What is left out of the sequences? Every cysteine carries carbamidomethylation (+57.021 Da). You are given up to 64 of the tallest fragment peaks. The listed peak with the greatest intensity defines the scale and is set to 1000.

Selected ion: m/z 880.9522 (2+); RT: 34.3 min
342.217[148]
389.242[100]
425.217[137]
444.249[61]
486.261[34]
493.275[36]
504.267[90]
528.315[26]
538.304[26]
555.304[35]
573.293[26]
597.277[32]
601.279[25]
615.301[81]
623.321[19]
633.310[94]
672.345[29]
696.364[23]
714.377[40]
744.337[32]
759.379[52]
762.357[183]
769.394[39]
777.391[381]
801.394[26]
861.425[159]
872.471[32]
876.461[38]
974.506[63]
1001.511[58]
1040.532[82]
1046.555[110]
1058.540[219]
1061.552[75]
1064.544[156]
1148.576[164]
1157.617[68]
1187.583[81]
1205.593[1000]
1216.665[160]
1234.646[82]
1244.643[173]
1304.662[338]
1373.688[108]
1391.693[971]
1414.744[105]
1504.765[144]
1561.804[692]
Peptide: AQGLSVGSSLVEEDKLE (prob. 99%)
Calculated mass: 1759.8840 Da
Error: +3.3 ppm
Matched intensity: 65%
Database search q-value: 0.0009
Fragment annotation: y11 = 1205.593 | y13 = 1391.693 | y15 = 1561.804 | y12 = 1304.662 | y6 = 762.357 | y10 = 1148.576 | y7 = 861.425 | y14 = 1504.765 | y13-H2O = 1373.688 | y3 = 389.242 | y5 = 633.310 | y4 = 504.267 | y11-H2O = 1187.583 | y5-H2O = 615.301 | y9 = 1061.552 | y8 = 974.506 | b9-H2O = 769.394 | y4-H2O = 486.261 | y6-H2O = 744.337 | b6-H2O = 538.304

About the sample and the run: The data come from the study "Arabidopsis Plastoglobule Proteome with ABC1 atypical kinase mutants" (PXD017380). The sample under study is from Arabidopsis thaliana. Sample conditions: strain: Col-0; time: 2.5 weeks growth; medium: soil, 16 hour photoperiod. Protease used: trypsin. Instrument: Q Exactive.